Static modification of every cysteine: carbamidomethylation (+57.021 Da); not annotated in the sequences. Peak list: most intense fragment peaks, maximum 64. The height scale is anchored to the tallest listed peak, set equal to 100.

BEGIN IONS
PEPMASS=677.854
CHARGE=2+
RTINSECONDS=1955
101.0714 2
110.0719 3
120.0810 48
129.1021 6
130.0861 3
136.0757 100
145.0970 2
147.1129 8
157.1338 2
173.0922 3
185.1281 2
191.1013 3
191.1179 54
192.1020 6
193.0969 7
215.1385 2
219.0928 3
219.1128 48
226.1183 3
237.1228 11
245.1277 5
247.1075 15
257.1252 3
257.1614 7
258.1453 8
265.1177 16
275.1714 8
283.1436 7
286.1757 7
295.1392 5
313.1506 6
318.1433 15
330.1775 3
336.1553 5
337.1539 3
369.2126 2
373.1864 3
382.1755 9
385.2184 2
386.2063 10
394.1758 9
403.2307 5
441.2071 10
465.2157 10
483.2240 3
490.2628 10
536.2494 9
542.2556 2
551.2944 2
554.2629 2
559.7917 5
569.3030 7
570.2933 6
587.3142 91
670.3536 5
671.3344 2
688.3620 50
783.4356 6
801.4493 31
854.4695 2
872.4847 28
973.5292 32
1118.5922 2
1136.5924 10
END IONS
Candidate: AFYTALTPSQQK, 99%
Mods: none
Elemental formula: C62H95N15O19
Theoretical neutral mass: 1353.6929 Da
From protein: Amelogenin/CpxP-related protein (CCNA_03997, A0A0H3J1T3)
Location: 164-175
Protein's organism: Caulobacter vibrioides
Stretches of unproven order: A1-F2
Fragment ions: 147.11 y1, 275.17 y2, 403.23 y3, 490.26 y4, 587.31 y5, 688.36 y6, 801.45 y7, 872.48 y8, 973.53 y9, 1136.59 y10, 219.11 b2, 382.18 b3, 483.22 b4, 554.26 b5, 129.10 y1-H2O, 130.09 y1-NH3, 257.16 y2-H2O, 258.15 y2-NH3, 385.22 y3-H2O, 386.21 y3-NH3, 569.30 y5-H2O, 570.29 y5-NH3, 670.35 y6-H2O, 671.33 y6-NH3, 783.44 y7-H2O, 854.47 y8-H2O, 1118.59 y10-H2O, 559.79 y10-H2O++, 465.22 b4-H2O, 536.25 b5-H2O, 191.12 a2, 145.10 TA-CO internal, 157.13 AL-CO internal, 173.09 TA internal, 185.13 AL internal, 215.14 LT internal, 237.12 YT-CO internal, 247.11 YT-H2O internal, 257.13 QQ internal, 265.12 YT internal, 286.18 TAL internal, 295.14 PSQ-H2O internal, 313.15 PSQ internal, 318.14 YTA-H2O internal, 336.16 YTA internal, 441.21 PSQQ internal, 101.07 imm(Q), 120.08 imm(F), 136.08 imm(Y)

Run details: organism=Caulobacter vibrioides. The study maps protein interaction partners of the cell-division regulator DipM and its autolysin targets in Caulobacter crescentus by crosslinking co-immunoprecipitation and mass spectrometry. These runs belong to the SdpA-FLAG bait experiment, in which the FLAG-tagged lytic transglycosylase SdpA is compared with an untagged SdpA control strain. The proteins underwent trypsin digestion. Peptides were fragmented with HCD and the spectra were recorded on Q Exactive Plus.